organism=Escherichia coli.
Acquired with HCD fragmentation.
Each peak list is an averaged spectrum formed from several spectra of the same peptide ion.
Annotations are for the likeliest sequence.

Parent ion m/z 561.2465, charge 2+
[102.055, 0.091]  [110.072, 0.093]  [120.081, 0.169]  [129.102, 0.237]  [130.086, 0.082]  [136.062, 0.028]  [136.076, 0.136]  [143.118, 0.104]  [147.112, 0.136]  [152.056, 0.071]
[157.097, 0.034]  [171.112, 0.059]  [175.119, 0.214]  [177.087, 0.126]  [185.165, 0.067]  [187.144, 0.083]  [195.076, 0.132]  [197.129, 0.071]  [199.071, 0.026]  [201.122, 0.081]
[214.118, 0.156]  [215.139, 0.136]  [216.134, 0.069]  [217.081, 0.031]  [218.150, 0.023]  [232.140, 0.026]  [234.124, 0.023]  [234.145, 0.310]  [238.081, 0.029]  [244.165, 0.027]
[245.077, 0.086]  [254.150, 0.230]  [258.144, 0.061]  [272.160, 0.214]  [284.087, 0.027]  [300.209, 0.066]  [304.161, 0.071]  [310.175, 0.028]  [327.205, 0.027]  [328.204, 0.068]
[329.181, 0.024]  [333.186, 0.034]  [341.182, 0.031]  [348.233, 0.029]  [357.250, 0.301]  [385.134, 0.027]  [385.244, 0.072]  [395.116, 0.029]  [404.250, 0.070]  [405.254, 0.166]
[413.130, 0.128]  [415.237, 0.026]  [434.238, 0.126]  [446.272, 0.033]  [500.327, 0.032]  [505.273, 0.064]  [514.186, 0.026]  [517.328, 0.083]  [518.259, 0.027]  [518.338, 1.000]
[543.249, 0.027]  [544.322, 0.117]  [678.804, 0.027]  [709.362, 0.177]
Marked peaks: immonium E (102.055), immonium F (120.081), y1 (175.119), y2 (232.140), b3 (284.087), y3 (333.186), a4 (385.134), b4-H2O (395.116), b4 (413.130), y4 (434.238), y5 (505.273), y7 (709.362)
Hits:
  Q(-17.03)GN(+0.98)EFGATTGR | firm
PTMs: cyclisation to pyroglutamate on Q1 and deamidation on N3 | Theoretical neutral mass: 1120.4785 Da